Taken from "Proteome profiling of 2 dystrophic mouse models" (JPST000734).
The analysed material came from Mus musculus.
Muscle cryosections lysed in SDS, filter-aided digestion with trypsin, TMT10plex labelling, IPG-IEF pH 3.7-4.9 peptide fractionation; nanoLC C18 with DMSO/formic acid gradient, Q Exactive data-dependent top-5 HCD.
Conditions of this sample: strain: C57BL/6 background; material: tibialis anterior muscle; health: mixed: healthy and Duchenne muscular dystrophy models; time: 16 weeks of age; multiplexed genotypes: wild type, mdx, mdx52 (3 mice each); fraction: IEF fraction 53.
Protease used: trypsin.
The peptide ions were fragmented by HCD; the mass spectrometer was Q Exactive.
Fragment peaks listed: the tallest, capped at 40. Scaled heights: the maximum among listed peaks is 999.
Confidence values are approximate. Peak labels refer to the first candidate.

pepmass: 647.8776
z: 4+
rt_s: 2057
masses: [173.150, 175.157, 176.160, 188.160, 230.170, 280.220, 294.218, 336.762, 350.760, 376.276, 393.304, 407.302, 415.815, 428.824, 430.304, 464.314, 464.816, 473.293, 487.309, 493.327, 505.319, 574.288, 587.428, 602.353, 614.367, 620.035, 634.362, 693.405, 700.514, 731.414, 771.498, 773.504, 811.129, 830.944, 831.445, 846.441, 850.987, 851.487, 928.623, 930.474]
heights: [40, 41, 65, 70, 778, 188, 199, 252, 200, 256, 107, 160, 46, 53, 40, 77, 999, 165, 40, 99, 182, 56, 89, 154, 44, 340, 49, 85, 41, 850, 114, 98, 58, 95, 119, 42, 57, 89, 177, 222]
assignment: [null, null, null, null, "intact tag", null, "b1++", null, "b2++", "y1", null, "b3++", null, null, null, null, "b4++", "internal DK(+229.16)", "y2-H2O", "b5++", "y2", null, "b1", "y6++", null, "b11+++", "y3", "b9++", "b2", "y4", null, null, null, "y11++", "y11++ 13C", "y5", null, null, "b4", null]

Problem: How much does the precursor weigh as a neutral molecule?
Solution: By the relation M = (m/z − 1.00728) × 4, M is 2587.481 Da.

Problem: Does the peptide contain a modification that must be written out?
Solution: Yes. On the peptide: a TMT 6/10/11-plex tag on the N-terminus, a TMT 6/10/11-plex tag on K1, a TMT 6/10/11-plex tag on K10 and a TMT 6/10/11-plex tag on K15.

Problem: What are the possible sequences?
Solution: (+229.16)-K(+229.16)LLDGPSTDK(+229.16)DPEEK(+229.16), 99%

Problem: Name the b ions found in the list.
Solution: b1, b2, b3, b4, b5, b9 and b11.

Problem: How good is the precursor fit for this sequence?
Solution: Calc. m/z 647.8793, error -2.6 ppm.

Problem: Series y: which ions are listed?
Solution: y1, y2, y3, y4, y5, y6 and y11.